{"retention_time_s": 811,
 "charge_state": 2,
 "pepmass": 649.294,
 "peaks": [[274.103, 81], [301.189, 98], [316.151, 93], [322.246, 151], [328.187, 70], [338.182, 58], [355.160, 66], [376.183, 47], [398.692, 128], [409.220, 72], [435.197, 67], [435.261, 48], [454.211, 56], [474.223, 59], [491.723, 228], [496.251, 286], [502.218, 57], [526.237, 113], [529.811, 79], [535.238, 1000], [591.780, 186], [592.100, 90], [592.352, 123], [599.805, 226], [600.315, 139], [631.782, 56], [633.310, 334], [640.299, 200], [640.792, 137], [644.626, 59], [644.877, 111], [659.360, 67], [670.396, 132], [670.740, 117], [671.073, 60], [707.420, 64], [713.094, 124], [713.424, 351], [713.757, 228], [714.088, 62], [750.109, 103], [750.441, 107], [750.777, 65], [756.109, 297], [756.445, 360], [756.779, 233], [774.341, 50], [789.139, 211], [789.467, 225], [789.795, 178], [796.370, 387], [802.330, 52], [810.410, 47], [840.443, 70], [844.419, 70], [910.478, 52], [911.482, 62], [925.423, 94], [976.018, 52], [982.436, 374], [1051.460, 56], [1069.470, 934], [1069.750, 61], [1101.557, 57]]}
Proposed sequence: DISGEYHSAYR [firm, 99%]
Formula: C56H80N16O20
Calculated mass: 1296.5735 Da
Precursor neutral mass: 1296.573 Da
Peaks accounted for:
* 274.103 = internal-SGE
* 316.151 = b3
* 338.182 = y2
* 355.160 = b4-18
* 398.692 = y6^2+
* 409.220 = y3
* 454.211 = y7-18^2+
* 491.723 = y8^2+
* 496.251 = y4
* 502.218 = b5
* 526.237 = y9-18^2+
* 535.238 = y9^2+
* 591.780 = y10^2+
* 633.310 = y5
* 774.341 = a7
* 796.370 = y6
* 802.330 = b7
* 925.423 = y7
* 982.436 = y8
* 1051.460 = y9-18
* 1069.470 = y9

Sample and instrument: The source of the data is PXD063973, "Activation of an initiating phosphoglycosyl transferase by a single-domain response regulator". The sample was taken from Myxococcus xanthus DK 1622. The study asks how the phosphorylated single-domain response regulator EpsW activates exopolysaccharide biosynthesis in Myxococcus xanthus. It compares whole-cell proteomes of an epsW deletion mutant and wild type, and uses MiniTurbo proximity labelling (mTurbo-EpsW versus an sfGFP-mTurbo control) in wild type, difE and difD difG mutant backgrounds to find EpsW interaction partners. Recorded for this sample: strain: DK1622 background; material: cells. Digestion of the proteins employed trypsin. Setup: Orbitrap Exploris 480, HCD.